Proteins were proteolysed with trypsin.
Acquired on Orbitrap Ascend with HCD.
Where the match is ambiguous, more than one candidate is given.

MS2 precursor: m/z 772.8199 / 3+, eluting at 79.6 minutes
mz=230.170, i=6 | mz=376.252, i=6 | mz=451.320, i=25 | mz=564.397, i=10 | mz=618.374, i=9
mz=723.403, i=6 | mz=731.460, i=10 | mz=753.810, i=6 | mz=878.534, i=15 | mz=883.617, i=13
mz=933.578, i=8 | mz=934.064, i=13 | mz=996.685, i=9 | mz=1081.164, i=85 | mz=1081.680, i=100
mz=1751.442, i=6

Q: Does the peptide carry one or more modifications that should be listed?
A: Yes, the following: a TMTpro tag on the N-terminus, a TMTpro tag on K11 and a TMTpro tag on K12.

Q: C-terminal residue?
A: That is lysine (K).

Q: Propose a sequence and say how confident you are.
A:
- (tmtpro)-ALELFLESLLK(tmtpro)K(tmtpro) - 0.99

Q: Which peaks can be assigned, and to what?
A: b1+ at 376.25; y1+ at 451.32; b3+ at 618.37; b4+ at 731.46; b5+ at 878.53; y2+ at 883.62; b11++ at 933.58

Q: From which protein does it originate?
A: Dr1-associated corepressor (DRAP1, Q14919, Homo sapiens), residues 41 to 52; it is shared, with other genes numbering 1.

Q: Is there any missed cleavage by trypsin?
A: The missed-cleavage count is 1, with no cut after K11.

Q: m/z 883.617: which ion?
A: m/z 883.617, ion y2+, the last 2 residues (KK), charge 1+.

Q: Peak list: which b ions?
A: b1, b3, b4, b5 and b11.